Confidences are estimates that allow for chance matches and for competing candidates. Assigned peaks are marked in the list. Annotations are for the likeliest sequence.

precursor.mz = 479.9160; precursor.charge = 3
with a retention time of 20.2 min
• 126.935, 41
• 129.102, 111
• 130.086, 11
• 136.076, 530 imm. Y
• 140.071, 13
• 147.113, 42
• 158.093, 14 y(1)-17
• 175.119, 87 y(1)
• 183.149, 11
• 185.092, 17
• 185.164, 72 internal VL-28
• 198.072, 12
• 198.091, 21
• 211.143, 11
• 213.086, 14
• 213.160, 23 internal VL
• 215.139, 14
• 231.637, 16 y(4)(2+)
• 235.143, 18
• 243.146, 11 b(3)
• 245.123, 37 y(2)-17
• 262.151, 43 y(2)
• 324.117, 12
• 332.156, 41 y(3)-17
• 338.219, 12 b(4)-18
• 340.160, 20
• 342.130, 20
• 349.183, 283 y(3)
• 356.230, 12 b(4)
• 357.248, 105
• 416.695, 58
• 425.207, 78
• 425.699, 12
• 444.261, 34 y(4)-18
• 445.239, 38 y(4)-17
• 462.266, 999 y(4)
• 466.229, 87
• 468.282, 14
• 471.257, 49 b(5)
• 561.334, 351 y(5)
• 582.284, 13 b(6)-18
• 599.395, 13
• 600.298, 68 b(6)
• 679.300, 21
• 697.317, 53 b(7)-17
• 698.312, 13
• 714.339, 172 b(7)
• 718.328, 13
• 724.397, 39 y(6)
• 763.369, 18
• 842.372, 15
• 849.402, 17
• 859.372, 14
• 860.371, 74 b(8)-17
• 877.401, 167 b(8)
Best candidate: GGKLDENYVLSSR
Conf.: high
Lower-ranked matches: none
Formula: C61H100N18O22 | Backbone bonds with an ion: 10 of 12 | Source protein: creatine kinase (CKM, A0A2B4RSI9) | Neutral mass: 1436.726 Da

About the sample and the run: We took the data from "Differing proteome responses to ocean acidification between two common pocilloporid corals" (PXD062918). The sample was taken from Stylophora pistillata. The study asks how two pocilloporid corals, Stylophora pistillata and Pocillopora damicornis, adjust their proteomes to ocean acidification. Colonies were kept for about two months in seawater at control (~480 ppm), moderate (~940 ppm) or high (~2800 ppm) pCO2, and whole-body tissue was analysed by label-free quantitative proteomics with three or more replicates per species and treatment. Sample details: material: whole body tissue; treatment: seawater pCO2 ~940 ppm; time: 62 days; medium: seawater at 28 C; method: Q Exactive HF, label-free. The digesting enzyme was trypsin. Fragmentation used: HCD.